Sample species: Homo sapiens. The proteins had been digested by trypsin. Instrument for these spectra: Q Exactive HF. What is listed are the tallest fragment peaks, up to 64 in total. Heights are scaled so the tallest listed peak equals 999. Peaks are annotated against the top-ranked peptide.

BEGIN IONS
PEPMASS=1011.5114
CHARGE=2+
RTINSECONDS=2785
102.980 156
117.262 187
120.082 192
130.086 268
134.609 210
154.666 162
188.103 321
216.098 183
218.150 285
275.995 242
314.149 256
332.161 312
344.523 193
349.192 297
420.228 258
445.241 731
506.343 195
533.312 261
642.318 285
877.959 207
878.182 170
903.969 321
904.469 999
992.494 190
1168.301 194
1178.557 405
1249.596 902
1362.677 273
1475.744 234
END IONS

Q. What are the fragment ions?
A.
- y2, 218.15
- y3, 349.19
- y4, 420.23
- y5, 533.31
- y10, 1178.56
- y11, 1249.60
- y12, 1362.68
- y13, 1475.74
- y16^2, 903.97
- b2, 216.10
- y1-NH3, 130.09
- y3-NH3, 332.16
- b6-H2O, 642.32
- a2, 188.10
- int(PSFL), 445.24
- imm F, 120.08

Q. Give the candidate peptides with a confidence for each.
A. NTPSFLIAC[Carbamidomethyl]NKQDIAMAK
Probability: 99%

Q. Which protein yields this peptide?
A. Signal recognition particle receptor subunit beta (SRPRB, Q9Y5M8), residues 171 to 188.

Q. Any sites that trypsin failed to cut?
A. n = 1; after K11.